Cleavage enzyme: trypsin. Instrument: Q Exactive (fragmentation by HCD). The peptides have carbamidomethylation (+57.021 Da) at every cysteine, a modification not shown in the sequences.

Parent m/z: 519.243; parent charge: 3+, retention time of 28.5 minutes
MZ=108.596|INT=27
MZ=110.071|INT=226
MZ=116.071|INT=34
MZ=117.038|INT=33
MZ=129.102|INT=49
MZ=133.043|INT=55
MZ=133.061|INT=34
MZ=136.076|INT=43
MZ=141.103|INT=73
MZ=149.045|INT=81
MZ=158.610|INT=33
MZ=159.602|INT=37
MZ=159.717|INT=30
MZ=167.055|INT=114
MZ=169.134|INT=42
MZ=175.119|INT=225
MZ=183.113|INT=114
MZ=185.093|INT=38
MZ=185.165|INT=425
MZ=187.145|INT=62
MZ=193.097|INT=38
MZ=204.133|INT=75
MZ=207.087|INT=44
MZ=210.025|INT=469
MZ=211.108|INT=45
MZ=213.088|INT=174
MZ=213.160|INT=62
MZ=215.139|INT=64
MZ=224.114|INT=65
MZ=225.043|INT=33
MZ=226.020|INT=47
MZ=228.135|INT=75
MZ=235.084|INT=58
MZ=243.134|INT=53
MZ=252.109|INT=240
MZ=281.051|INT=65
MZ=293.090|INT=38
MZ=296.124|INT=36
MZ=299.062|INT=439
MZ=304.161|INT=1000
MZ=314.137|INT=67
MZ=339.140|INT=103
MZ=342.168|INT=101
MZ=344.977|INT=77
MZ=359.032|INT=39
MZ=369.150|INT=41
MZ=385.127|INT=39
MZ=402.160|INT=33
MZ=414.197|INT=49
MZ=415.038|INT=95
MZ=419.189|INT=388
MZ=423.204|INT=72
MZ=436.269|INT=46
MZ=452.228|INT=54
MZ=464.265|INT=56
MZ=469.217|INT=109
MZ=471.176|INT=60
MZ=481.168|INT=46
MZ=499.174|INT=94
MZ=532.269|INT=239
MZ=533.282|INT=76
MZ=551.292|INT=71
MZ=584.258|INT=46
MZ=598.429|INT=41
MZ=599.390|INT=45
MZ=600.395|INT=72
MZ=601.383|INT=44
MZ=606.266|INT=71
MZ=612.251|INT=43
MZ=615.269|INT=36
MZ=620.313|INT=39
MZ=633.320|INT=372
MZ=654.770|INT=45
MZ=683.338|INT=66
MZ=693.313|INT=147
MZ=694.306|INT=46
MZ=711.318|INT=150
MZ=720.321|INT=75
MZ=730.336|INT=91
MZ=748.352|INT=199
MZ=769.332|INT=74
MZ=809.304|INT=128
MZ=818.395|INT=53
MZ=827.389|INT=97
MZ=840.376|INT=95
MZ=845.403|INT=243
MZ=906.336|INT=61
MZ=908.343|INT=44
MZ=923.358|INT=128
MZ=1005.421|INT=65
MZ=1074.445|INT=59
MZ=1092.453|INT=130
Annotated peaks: 175.119 [y1 +R] | 304.161 [y2 +E] | 419.189 [y3 +D] | 532.269 [y4 +I] | 633.320 [y5 +T] | 748.352 [y6 +D] | 845.403 [y7 +P] | 423.204 [y7++] | 1005.421 [y8 +C] | 1092.453 [y9 +S] | 615.269 [y10++ +H] | 213.160 [b2 +VI] | 464.265 [b4 +NH] | 551.292 [b5 +S] | 711.318 [b6 +C] | 402.160 [y3-NH3] | 730.336 [y6-H2O] | 827.389 [y7-H2O] | 414.197 [y7-H2O++] | 1074.445 [y9-H2O] | 606.266 [y10-H2O++] | 720.321 [y12-NH3++] | 533.282 [b5-H2O] | 693.313 [b6-H2O] | 694.306 [b6-NH3] | 185.165 [a2] | 436.269 [a4] | 185.093 [internal-PD-CO] | 187.145 [internal-TI-CO] | 213.088 [internal-PD] | 215.139 [internal-TI] | 224.114 [internal-NH-CO] | 228.135 [internal-IN] | 252.109 [internal-NH] | 296.124 [internal-PDT-H2O] | 314.137 [internal-PDT] | 339.140 [internal-NHS] | 385.127 [internal-HSC] | 452.228 [internal-INHS] | 499.174 [internal-NHSC] | 110.071 [immonium H] | 133.043 [immonium C(cam)]
Match: VINHSCPDTIDER
Posterior probability: 0.99
Alternatives: none
Elemental formula: C63H102N20O24S; Intensity explained: 61%; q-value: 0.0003; Observed mass: 1554.707 Da; Order not shown by the fragments: V1-I2